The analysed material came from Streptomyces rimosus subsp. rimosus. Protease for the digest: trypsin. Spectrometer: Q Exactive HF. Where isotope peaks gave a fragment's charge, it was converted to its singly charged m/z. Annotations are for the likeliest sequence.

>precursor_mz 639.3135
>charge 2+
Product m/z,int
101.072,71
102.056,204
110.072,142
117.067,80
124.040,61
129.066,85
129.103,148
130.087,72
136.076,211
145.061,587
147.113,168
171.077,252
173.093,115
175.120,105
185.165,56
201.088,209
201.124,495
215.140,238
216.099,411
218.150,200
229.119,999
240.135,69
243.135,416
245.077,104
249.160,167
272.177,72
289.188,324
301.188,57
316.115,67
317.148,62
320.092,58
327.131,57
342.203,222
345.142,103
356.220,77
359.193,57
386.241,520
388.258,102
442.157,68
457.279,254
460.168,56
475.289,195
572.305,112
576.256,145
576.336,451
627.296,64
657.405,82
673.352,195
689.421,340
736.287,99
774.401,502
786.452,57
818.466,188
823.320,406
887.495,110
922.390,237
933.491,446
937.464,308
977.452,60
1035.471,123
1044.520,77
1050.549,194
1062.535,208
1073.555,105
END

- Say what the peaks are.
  {"147.113": "y_1 +K", "218.150": "y_2 +A", "289.188": "y_3 +A", "388.258": "y_4 +V", "475.289": "y_5 +S", "576.336": "y_6 +T", "689.421": "y_7 +I", "818.466": "y_8 +E", "933.491": "y_9 +D", "1062.535": "y_10 +E", "145.061": "b_2 +SG", "216.099": "b_3 +A", "345.142": "b_4 +E", "460.168": "b_5 +D", "129.103": "y_1-H2O", "130.087": "y_1-NH3", "201.124": "y_2-NH3", "457.279": "y_5-H2O", "1044.520": "y_10-H2O", "327.131": "b_4-H2O", "442.157": "b_5-H2O", "117.067": "a_2", "317.148": "a_4", "316.115": "internal-AED", "359.193": "internal-TSVA", "102.056": "imm E"}

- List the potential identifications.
  - SGAEDEITSVAAK | 99%

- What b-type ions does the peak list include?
  b2, b3, b4 and b5.

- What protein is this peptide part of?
  Uncharacterized protein (SRIMR7_09950, A0ABY3YWQ1), residues 114 to 126.

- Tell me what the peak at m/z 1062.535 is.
  The ion at m/z 1062.535 is y_10, corresponding to the last 10 residues (EDEITSVAAK), charge 1+.